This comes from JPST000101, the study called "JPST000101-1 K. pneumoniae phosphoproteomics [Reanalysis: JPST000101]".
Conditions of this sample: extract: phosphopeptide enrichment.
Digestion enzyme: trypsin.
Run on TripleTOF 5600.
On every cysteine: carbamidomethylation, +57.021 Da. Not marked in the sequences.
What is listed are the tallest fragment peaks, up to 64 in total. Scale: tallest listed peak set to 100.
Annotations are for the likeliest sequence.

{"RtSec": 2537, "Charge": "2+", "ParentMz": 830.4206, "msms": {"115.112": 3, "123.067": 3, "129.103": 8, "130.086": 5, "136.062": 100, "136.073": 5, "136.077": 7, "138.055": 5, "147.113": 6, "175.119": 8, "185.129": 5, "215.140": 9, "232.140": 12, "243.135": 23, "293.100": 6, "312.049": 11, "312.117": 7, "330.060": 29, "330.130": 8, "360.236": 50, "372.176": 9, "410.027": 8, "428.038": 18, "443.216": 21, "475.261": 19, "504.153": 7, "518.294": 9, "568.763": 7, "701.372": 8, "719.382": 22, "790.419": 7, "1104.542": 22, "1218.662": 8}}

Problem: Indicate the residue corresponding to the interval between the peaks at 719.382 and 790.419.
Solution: Gap of 71.037 observed, consistent with residue mass 71.037 for alanine (A).

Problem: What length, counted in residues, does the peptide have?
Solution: Its length is 15 residues.

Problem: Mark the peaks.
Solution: 147.113 = y1, 360.236 = y3, 475.261 = y4, 719.382 = y6, 790.419 = y7, 1104.542 = y10, 243.135 = b2, 372.176 = b3, 443.216 = b4, 129.103 = y1-18, 130.086 = y1-17, 215.140 = a2, 185.129 = internal AL, 312.117 = internal EEA-18, 330.130 = internal EEA

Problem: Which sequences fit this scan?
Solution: IEEALGEQAPFN[Deamidated]GRK, secure, 99%